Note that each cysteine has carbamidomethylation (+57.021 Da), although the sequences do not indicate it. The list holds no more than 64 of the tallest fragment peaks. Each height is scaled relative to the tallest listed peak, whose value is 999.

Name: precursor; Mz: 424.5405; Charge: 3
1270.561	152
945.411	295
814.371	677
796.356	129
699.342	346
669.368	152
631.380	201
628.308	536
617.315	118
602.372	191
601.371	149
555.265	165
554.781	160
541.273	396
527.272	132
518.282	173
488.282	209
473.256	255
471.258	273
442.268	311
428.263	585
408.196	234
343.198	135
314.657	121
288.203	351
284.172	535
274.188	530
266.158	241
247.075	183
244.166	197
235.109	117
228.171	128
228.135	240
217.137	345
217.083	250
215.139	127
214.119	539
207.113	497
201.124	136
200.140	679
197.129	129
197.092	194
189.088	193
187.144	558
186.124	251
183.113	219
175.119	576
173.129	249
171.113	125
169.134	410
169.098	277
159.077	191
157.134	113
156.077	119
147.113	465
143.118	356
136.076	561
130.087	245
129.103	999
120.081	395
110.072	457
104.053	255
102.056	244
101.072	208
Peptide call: VNLMDASGAEHK
Estimated confidence: secure
Mods: none
Elemental formula: C52H86N16O19S
Precursor mass error: +1.6 ppm
Explained intensity: 39%
Protein: CDC48 protein (SMACR_00109, A0A8S8ZNS3)
Taxon: Sordaria macrospora
Observed mass: 1270.600 Da
Stretches of unproven order: V1-N2, G8-A9
Ion assignments: {"102.056": "Imm-E", "104.053": "Imm-M", "110.072": "Imm-H", "129.103": "y1-H2O", "130.087": "y1-NH3", "147.113": "y1", "186.124": "a2", "197.092": "b2-NH3", "207.113": "y3 2+", "214.119": "b2", "284.172": "y2", "314.657": "y6 2+", "541.273": "y5", "555.265": "b5-H2O", "628.308": "y6", "699.342": "y7", "796.356": "y8-H2O", "814.371": "y8", "945.411": "y9"}

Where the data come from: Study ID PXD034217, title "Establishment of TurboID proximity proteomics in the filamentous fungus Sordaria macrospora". The sample was sourced from Sordaria macrospora. Conditions of this sample: material: mycelium; medium: Sordaria Westergaard's medium with 50 nM biotin and 40 mg/L arginine; time: 4 days growth; treatment: biotin boost 10 µM, 30 min; extract: biotin affinity purification (Strep-Tactin). Peptides were generated by digestion with trypsin. Note that the instrument was Q Exactive HF. Fragment peaks have been charge-reduced to 1+ wherever their charge could be determined.